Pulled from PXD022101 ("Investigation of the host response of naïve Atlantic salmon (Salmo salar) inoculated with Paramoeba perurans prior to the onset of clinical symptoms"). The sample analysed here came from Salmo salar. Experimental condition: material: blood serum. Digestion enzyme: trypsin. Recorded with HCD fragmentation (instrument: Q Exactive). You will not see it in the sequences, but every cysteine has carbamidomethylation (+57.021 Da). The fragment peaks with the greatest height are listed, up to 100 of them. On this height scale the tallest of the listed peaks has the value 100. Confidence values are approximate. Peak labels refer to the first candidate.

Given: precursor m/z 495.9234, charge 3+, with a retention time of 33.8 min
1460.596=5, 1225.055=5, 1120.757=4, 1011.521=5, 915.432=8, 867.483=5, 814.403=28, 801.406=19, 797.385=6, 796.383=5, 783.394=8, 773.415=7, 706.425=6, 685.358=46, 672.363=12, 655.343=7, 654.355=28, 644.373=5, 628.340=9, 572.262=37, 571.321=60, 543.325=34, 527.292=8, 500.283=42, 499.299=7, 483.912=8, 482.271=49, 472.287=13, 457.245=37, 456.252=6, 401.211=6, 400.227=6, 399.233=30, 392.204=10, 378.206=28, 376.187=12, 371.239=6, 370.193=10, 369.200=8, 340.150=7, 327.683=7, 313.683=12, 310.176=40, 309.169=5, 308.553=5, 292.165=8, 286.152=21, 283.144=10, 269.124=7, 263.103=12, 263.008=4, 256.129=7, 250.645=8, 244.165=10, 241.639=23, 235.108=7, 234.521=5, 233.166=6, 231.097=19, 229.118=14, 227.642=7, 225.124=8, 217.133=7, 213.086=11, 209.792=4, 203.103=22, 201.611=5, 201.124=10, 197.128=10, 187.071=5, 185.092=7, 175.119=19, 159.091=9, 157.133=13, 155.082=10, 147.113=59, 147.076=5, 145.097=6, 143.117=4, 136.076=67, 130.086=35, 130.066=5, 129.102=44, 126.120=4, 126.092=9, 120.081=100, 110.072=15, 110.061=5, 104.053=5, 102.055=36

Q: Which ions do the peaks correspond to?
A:
imm. F	120.081
imm. Y	136.076
b5	571.321
y1	147.113
b4-H2O	482.271
y5	685.358
y1-H2O	129.102
b4	500.283
y2	310.176
y4	572.262
y3	457.245
imm. E	102.055
y1-NH3	130.086
a5	543.325
b3	399.233
y6	814.403
b6-H2O	654.355
b4-H2O++	241.639
internal TE-CO	203.103
b2	286.152
internal TE	231.097
b7	801.406
internal LD	229.118
a4	472.287
internal LDF	376.187
internal DF	263.103
b6	672.363
internal TE-H2O	213.086
internal LD-CO	201.124
b7-H2O++	392.204
b7-H2O	783.394
y7	915.432
b4++	250.645
y2-H2O	292.165
b6-H2O++	327.683
a7	773.415
internal DF-CO	235.108
b2-NH3	269.124
b6-NH3	655.343
y6-NH3	797.385
b7++	401.211
a3	371.239
b9-H2O	1011.521
y6-H2O	796.383
a6	644.373
y2-NH3++	147.076

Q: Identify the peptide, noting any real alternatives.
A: RELTATELDFYK
How sure: 99%

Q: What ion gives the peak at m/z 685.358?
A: At m/z 685.358: y5, corresponding to the last 5 residues (LDFYK), charge 1+.

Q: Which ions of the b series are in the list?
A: b2, b3, b4, b5, b6 and b7.